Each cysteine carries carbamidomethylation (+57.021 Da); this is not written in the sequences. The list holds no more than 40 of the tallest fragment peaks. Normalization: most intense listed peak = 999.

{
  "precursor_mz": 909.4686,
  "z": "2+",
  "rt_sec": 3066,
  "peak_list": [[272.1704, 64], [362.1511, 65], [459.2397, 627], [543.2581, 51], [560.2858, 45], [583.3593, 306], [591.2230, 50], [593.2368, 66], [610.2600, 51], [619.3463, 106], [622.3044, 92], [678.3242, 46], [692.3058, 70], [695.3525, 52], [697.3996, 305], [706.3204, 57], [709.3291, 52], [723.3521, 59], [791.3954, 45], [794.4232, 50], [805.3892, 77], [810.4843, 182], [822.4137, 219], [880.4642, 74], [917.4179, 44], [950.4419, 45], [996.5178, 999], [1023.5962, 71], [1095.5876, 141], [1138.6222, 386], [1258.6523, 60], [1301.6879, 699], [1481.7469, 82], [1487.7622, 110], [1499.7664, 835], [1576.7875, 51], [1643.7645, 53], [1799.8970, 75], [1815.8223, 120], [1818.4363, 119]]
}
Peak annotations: b5-17 = 543.2581, b5 = 560.2858, a6 = 695.3525, b6-17 = 706.3204, b6 = 723.3521, a7 = 794.4232, b7-17 = 805.3892, b7 = 822.4137, y8 = 996.5178, y9 = 1095.5876, y10 = 1258.6523, y13 = 1576.7875
Best match: IQGFNYVPGYEYVLR [90%]
Calculated mass: 1816.9148 Da; Precursor error: +4.3 ppm; Explained intensity: 28%; Backbone bonds with an ion: 4 of 14; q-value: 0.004; Cleavage: one end was not made by the enzyme; Stretches of unproven order: I1-Q2, G3-N5, P8-R15

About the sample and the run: The specimen is from Chryseobacterium nematophagum. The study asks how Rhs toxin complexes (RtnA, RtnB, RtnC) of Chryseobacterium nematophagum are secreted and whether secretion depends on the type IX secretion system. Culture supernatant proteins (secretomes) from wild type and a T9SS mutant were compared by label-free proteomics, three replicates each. Conditions of this sample: material: culture supernatant (secreted proteins); time: overnight culture; extract: TCA precipitation. Protease used: trypsin. Instrument for these spectra: timsTOF HT.